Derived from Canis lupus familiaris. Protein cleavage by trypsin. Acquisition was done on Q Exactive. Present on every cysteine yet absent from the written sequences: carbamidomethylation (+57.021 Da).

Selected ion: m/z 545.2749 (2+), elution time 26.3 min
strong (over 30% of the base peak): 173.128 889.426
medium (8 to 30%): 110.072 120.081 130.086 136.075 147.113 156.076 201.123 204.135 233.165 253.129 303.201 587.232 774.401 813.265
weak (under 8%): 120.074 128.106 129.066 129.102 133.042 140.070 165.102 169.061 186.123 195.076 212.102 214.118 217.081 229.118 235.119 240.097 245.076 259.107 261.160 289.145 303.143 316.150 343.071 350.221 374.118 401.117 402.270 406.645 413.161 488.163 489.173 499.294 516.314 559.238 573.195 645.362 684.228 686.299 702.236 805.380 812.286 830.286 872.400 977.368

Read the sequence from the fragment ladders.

Charge 2+ and m/z 545.2749 put the neutral mass of the precursor at 1088.535 Da.

From a start of water plus a proton (19.018), the y ions read from the C-terminal end:
y1 147.113: +128.095 = K
y2 204.135: +57.022 = G
y3 303.201: +99.066 = V
y4 402.270: +99.069 = V
y5 516.314: +114.044 = N
y6 645.362: +129.048 = E
y7 774.401: +129.039 = E
y8 889.426: +115.025 = D
Last y ion to whole peptide (MH+): 200.12 = maybe L/I + S, or T + V; order not shown

The b-ion series, read from the N-terminus, with a start of 1.007 (one proton):
b2 201.123: +200.116 = maybe L/I + S, or T + V; order not shown
b3 316.150: +115.027 = D

Combined: [gap 200.116]DEENVVGK. These steps give only the mass of each gap.

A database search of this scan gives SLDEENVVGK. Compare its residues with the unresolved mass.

200.116 Da is SL, whose residues add up to 200.116.
Total: 1088.535 Da calculated, 1088.535 Da from the precursor.

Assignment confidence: secure
Fragment assignments:
ion	m/z
a2	173.13
y8	889.43
b2	201.12
y2	204.14
y1	147.11
y3	303.20
y1-17	130.09
y7	774.40
y6	645.36
y1-18	129.10
internal DEEN	488.16
y5	516.31
y2-18	186.12
internal DE	245.08
b3	316.15
internal LD	229.12
y8-17	872.40
internal DEE	374.12
internal DE-28	217.08
internal NV	214.12
y5-17	499.29
y4	402.27